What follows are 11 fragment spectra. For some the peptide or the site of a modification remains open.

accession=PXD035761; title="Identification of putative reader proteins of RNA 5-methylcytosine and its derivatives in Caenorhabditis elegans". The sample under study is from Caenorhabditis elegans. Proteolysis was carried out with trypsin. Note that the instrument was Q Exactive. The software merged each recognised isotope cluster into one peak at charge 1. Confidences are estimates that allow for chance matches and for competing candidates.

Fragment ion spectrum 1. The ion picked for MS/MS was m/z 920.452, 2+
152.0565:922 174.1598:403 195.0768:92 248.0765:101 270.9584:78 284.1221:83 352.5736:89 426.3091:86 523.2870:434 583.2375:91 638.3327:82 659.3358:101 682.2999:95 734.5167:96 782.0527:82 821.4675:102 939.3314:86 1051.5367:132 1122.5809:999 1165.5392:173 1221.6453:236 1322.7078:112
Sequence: ATEESTVATENAISAFAK
Confidence in the match: 90%
Assignments:
284.1221,b3-H2O
523.2870,y5
821.4675,y8
1051.5367,y10
1122.5809,y11
1221.6453,y12
1322.7078,y13

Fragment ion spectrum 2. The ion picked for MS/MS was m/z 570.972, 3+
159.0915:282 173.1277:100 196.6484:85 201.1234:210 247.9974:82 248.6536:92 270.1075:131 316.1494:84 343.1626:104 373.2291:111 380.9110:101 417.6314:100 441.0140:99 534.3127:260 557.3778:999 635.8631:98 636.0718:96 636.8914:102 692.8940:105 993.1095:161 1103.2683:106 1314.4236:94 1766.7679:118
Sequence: TVDQAEPGDQLGVLLR
Confidence in the match: 90%
Assignments:
173.1277,a2
201.1234,b2
270.1075,int. PGD
316.1494,b3
343.1626,int. VDQ
534.3127,y10 2+
557.3778,y5

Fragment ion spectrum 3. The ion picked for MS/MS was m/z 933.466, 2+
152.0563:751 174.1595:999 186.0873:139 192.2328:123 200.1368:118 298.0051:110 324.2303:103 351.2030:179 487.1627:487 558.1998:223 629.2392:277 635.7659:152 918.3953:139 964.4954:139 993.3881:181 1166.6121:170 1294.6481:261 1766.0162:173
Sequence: GDGQTLQTTASDIQVFGK
Confidence in the match: 60%
Assignments:
351.2030,y3
964.4954,y9
1166.6121,y11
1294.6481,y12

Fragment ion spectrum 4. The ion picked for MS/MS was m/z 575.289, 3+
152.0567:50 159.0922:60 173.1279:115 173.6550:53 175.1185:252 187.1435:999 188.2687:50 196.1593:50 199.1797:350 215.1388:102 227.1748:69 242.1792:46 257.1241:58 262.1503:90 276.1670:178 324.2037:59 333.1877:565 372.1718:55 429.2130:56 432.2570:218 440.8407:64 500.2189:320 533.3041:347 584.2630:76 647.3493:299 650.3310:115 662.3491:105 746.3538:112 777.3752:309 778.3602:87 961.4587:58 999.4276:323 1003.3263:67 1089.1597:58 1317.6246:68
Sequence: TLQQSFEIDETVASR
Confidence in the match: 99%
Assignments:
175.1185,y1
187.1435,a2
215.1388,b2
257.1241,int. QQ
262.1503,y2
333.1877,y3
432.2570,y4
533.3041,y5
662.3491,y6
746.3538,y13-H2O 2+
777.3752,y7

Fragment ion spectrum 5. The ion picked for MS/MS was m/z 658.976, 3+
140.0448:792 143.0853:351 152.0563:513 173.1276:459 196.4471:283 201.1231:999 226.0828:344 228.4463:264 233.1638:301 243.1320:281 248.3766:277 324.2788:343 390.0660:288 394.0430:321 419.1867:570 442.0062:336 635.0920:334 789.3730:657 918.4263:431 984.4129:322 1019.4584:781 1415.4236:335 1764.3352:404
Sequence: EVEIEENLTEEQLEDR
Confidence in the match: 90%
Assignments:
201.1231,a2
419.1867,y3
789.3730,y6
918.4263,y7
1019.4584,y8

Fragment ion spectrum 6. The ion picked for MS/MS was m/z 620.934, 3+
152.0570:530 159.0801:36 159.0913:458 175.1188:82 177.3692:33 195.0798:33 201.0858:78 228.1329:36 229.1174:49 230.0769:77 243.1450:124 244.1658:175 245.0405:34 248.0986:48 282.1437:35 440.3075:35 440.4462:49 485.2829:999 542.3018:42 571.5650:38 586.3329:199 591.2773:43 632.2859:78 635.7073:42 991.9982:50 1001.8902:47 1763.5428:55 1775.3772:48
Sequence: EAVEEDDDADWTPVNR
Confidence in the match: 90%
Assignments:
159.0913,imm(W)
175.1188,y1
201.0858,b2
229.1174,int. VE
243.1450,y4 2+
282.1437,b3-H2O
485.2829,y4
586.3329,y5

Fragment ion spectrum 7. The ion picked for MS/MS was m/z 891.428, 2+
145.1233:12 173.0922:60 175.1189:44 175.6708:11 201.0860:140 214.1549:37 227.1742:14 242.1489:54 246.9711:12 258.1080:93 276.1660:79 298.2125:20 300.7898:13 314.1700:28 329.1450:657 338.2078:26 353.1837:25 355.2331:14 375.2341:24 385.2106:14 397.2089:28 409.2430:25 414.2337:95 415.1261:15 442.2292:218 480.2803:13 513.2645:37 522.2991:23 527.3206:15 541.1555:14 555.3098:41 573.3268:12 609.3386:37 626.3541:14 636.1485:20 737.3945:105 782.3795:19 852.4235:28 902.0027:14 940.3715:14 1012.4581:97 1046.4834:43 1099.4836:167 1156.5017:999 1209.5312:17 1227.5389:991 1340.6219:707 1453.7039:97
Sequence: AEQILAGSC[+57.0215]DQSFVTR
Confidence in the match: 99%
Assignments:
173.0922,a2
175.1189,y1
201.0860,b2
214.1549,int. QI-CO
227.1742,int. IL
242.1489,int. QI
258.1080,int. EQ
276.1660,y2
298.2125,int. ILA
329.1450,b3
355.2331,int. QIL
375.2341,y3
414.2337,a4
442.2292,b4
522.2991,y4
527.3206,a5
555.3098,b5
609.3386,y5
626.3541,b6
737.3945,y6
782.3795,y14-H2O 2+
852.4235,y7
1012.4581,y8
1099.4836,y9
1156.5017,y10
1209.5312,y11-H2O
1227.5389,y11
1340.6219,y12
1453.7039,y13

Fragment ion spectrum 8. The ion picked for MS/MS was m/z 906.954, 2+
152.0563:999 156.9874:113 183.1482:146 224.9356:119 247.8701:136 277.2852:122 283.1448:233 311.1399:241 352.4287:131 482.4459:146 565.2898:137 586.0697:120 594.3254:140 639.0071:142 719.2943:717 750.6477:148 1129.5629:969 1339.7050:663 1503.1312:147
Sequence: YFYPLPAQIIDGMER
Confidence in the match: 60%
Assignments:
283.1448,a2
311.1399,b2
565.2898,y10 2+
1129.5629,y10
1339.7050,y12

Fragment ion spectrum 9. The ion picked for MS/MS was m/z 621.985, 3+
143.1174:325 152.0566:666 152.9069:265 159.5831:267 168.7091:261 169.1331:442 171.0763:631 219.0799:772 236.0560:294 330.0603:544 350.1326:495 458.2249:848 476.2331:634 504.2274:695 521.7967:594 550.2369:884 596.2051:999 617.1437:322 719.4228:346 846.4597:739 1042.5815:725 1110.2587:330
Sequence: DMDYAILPVDTQLIEK
Confidence in the match: 60%
Assignments:
219.0799,a2
350.1326,int. DYA
458.2249,int. DTQL
521.7967,y9 2+
596.2051,b5
846.4597,y7
1042.5815,y9

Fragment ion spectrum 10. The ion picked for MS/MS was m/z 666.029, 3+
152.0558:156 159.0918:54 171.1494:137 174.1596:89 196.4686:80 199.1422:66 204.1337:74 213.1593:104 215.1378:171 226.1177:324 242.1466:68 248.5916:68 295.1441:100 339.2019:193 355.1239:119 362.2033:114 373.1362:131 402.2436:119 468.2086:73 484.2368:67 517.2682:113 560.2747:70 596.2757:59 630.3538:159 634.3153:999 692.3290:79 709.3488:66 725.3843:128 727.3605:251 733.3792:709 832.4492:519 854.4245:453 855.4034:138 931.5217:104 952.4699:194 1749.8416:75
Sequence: EDQIQLPQIVVVGSQSAGK
Confidence in the match: 99%
Assignments:
171.1494,int. VV-CO
199.1422,int. VV
204.1337,y2
213.1593,int. IV
226.1177,int. PQ
339.2019,int. QLP
355.1239,b3-H2O
362.2033,y4
373.1362,b3
468.2086,b4-H2O
634.3153,y7
709.3488,b6-H2O
727.3605,b6
733.3792,y8
832.4492,y9
931.5217,y10
952.4699,b8

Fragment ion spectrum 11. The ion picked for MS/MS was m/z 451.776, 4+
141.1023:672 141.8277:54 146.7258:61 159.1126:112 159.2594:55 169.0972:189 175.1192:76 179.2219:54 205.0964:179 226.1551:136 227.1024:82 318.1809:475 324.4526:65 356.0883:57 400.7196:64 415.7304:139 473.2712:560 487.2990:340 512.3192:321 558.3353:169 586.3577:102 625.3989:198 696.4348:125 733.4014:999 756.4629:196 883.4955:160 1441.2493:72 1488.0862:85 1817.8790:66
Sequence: RLLELAPKPEVAAQIR
Confidence in the match: 90%
Assignments:
175.1192,y1
487.2990,y4
512.3192,b4
558.3353,y5
625.3989,b5
696.4348,b6
883.4955,y8